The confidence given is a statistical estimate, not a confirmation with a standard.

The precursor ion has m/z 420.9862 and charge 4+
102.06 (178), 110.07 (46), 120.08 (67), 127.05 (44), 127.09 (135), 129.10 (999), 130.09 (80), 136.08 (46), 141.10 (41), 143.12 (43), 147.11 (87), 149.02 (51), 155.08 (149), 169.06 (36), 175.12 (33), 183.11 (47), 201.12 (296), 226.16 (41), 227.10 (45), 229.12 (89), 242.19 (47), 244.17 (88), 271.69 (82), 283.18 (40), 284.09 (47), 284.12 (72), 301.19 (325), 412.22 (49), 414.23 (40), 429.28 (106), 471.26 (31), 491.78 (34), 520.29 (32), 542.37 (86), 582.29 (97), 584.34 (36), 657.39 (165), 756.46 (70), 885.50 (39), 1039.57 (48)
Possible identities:
1. VEGDLKGPEVDLKGPK [50%]
2. VEGDLKGPEVDIKGPK [50%]
Neutral mass: 1679.916 Da
Explained peaks under the best match:
102.06 178 E immonium
110.07 46 unassigned
120.08 67 unassigned
127.05 44 unassigned
127.09 135 internal GP-CO
129.10 999 y1-H2O
130.09 80 y1-NH3
136.08 46 unassigned
141.10 41 unassigned
143.12 43 unassigned
147.11 87 y1
149.02 51 unassigned
155.08 149 internal GP
169.06 36 unassigned
175.12 33 unassigned
183.11 47 unassigned
201.12 296 a2
226.16 41 y2-H2O
227.10 45 internal PE
229.12 89 b2
242.19 47 internal LK
244.17 88 y2
271.69 82 y5++
283.18 40 y3-H2O
284.09 47 unassigned
284.12 72 internal GPE
301.19 325 y3
412.22 49 internal KGPE
414.23 40 internal GDLK
429.28 106 y4
471.26 31 unassigned
491.78 34 y9++
520.29 32 y10++
542.37 86 y5
582.29 97 unassigned
584.34 36 y11++
657.39 165 y6
756.46 70 y7
885.50 39 y8
1039.57 48 y10

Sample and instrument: The sample was prepared from Equus caballus. Experimental condition: material: synovial fluid; extract: native (no depletion). Proteolysis: trypsin. Analysis was carried out on Q Exactive.